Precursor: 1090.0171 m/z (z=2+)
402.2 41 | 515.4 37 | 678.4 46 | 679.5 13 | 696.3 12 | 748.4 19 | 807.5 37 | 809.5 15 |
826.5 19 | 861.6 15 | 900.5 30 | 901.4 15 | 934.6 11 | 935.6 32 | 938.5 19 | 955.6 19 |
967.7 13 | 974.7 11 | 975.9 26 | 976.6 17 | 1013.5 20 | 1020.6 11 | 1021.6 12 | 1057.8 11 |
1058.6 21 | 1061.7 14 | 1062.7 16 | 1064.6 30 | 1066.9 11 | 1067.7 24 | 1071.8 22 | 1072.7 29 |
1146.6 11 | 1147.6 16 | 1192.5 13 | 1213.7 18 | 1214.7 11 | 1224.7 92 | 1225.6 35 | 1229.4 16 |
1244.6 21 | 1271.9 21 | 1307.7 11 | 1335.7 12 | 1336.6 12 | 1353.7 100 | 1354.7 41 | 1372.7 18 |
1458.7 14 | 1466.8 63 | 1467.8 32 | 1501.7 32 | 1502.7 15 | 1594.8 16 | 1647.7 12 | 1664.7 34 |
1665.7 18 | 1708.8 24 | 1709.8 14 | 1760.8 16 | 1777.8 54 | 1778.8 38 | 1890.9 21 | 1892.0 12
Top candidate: VELENQLEC(+57.02)EQEYILNR (confident)
PTMs: carbamidomethylation on C9
Chemical formula: C92H147N25O34S
Monoisotopic mass: 2178.0263 Da
Precursor mass error: -3.1 ppm
Bond coverage: 12 of 16
Order not fixed by the main ion series: V1-E4, N16-R17
Explained peaks:
402.2 41 y3 | 515.4 37 y4 | 678.4 46 y5 | 679.5 13 y5 13C | 696.3 12 b6-NH3 | 748.4 19 unknown | 807.5 37 y6 | 809.5 15 b7-NH3 |
826.5 19 b7 | 861.6 15 unknown | 900.5 30 unknown | 901.4 15 unknown | 934.6 11 unknown | 935.6 32 y7 | 938.5 19 b8-NH3 | 955.6 19 b8 |
967.7 13 unknown | 974.7 11 unknown | 975.9 26 unknown | 976.6 17 unknown | 1013.5 20 unknown | 1020.6 11 unknown | 1021.6 12 unknown | 1057.8 11 unknown |
1058.6 21 unknown | 1061.7 14 unknown | 1062.7 16 unknown | 1064.6 30 y8 | 1066.9 11 unknown | 1067.7 24 unknown | 1071.8 22 unknown | 1072.7 29 unknown |
1146.6 11 unknown | 1147.6 16 unknown | 1192.5 13 unknown | 1213.7 18 unknown | 1214.7 11 unknown | 1224.7 92 y9 | 1225.6 35 y9 13C | 1229.4 16 unknown |
1244.6 21 b10 | 1271.9 21 unknown | 1307.7 11 unknown | 1335.7 12 y10-H2O | 1336.6 12 y10-NH3 | 1353.7 100 y10 | 1354.7 41 y10 13C | 1372.7 18 b11 |
1458.7 14 unknown | 1466.8 63 y11 | 1467.8 32 y11 13C | 1501.7 32 b12 | 1502.7 15 b12 13C | 1594.8 16 y12 | 1647.7 12 b13-NH3 | 1664.7 34 b13 |
1665.7 18 b13 13C | 1708.8 24 y13 | 1709.8 14 y13 13C | 1760.8 16 b14-NH3 | 1777.8 54 b14 | 1778.8 38 b14 13C | 1890.9 21 b15 | 1892.0 12 b15 13C

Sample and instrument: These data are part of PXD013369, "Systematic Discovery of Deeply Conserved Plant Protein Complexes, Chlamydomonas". Sample species: Chlamydomonas reinhardtii. Sample details: run type: fraction series; material: whole cells; fraction: 50. enzyme=trypsin. These are CID spectra. Fragment masses are of low resolution, good to about 0.5 m/z.